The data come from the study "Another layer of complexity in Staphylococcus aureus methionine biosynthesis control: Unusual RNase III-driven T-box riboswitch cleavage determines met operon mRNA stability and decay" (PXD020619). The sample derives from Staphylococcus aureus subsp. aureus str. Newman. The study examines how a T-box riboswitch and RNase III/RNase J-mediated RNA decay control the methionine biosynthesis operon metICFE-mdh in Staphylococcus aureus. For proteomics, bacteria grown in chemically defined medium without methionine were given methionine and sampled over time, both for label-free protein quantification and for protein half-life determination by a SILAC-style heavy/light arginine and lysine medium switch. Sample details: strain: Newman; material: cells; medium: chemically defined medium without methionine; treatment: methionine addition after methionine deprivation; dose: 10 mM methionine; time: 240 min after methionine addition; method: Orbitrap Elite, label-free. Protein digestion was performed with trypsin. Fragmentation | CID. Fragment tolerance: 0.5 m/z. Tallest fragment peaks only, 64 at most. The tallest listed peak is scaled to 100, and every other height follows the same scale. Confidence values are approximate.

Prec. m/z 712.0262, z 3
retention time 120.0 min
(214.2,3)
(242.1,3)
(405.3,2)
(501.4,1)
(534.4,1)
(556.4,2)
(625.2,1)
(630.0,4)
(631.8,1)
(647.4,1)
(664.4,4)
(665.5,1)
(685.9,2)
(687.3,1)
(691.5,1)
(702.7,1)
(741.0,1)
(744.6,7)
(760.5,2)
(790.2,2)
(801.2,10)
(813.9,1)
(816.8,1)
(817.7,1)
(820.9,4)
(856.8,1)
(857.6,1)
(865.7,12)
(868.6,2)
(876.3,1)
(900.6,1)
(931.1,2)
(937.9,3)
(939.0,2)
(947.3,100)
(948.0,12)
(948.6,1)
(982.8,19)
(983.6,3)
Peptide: [+57.0215]-LAYEINDFKDGFYNIVR, 85%
PTMs: carbamidomethylation on the N-terminus
Chemical formula: C99H144N24O29
Calculated monoisotopic mass: 2133.0531 Da
Share of listed intensity explained: 78%
Protein's organism: Staphylococcus aureus
Observed mass: 2133.057 Da
Order not fixed by the main ion series: Y3-E4, N6-D7, F8-K9, D10-F12, Y13-I15, V16-R17
Marked peaks:
(214.2,3) [a2]
(242.1,3) [b2]
(405.3,2) [?]
(501.4,1) [?]
(534.4,1) [?]
(556.4,2) [?]
(625.2,1) [?]
(630.0,4) [y10²⁺]
(631.8,1) [?]
(647.4,1) [?]
(664.4,4) [y5]
(665.5,1) [y5 13C]
(685.9,2) [?]
(687.3,1) [?]
(691.5,1) [?]
(702.7,1) [?]
(741.0,1) [?]
(744.6,7) [y12²⁺]
(760.5,2) [?]
(790.2,2) [?]
(801.2,10) [y13²⁺]
(813.9,1) [?]
(816.8,1) [?]
(817.7,1) [?]
(820.9,4) [?]
(856.8,1) [?]
(857.6,1) [?]
(865.7,12) [y14²⁺ or b14-H2O²⁺]
(868.6,2) [?]
(876.3,1) [?]
(900.6,1) [?]
(931.1,2) [b15²⁺]
(937.9,3) [y15-H2O²⁺]
(939.0,2) [?]
(947.3,100) [y15²⁺]
(948.0,12) [?]
(948.6,1) [?]
(982.8,19) [y16²⁺]
(983.6,3) [y8]